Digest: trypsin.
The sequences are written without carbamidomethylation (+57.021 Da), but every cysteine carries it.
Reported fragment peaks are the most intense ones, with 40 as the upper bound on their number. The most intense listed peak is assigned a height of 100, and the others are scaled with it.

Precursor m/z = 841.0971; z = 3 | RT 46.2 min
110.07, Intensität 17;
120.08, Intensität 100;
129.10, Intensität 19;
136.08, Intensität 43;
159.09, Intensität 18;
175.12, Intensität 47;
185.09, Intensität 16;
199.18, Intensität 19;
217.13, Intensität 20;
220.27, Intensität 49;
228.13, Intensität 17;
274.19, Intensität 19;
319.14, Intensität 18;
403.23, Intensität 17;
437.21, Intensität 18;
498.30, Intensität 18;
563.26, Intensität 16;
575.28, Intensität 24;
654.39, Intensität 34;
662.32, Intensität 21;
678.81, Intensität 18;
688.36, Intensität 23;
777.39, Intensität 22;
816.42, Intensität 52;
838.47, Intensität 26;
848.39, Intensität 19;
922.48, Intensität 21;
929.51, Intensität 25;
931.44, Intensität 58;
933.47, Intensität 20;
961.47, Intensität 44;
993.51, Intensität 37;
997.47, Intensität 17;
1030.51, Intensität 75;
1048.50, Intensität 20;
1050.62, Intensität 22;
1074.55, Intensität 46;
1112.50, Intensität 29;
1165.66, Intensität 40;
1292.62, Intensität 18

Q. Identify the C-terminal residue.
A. It is arginine (R).

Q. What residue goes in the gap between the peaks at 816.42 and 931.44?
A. The observed gap, 115.02, agrees with the residue mass of aspartate (D), 115.03.

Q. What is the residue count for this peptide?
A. 24 residues.

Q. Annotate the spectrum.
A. {"y1": 175.12, "y2": 274.19, "y3": 403.23, "y5": 575.28, "y6": 688.36, "y8": 816.42, "y9": 931.44, "y10": 1030.51, "b4": 437.21, "b8": 848.39, "b9": 961.47, "b10": 1074.55, "b20-18^2": 993.51, "a9": 933.47, "int. NI": 228.13, "int. FGN": 319.14, "immonium H": 110.07, "immonium F": 120.08}

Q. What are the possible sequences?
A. EAVHPEANIIFGNVVDGALGDEVR
Match confidence: very high

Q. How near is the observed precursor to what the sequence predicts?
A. Since the calculated m/z is 841.0942, the error works out to +3.4 ppm.

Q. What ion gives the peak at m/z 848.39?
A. Assignment for m/z 848.39: b8, i.e. the first 8 residues (EAVHPEAN), charge 1+.

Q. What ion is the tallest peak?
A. m/z: 120.08 | Ion: immonium F | Description: the immonium ion of phenylalanine

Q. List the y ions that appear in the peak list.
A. y1, y2, y3, y5, y6, y8, y9 and y10.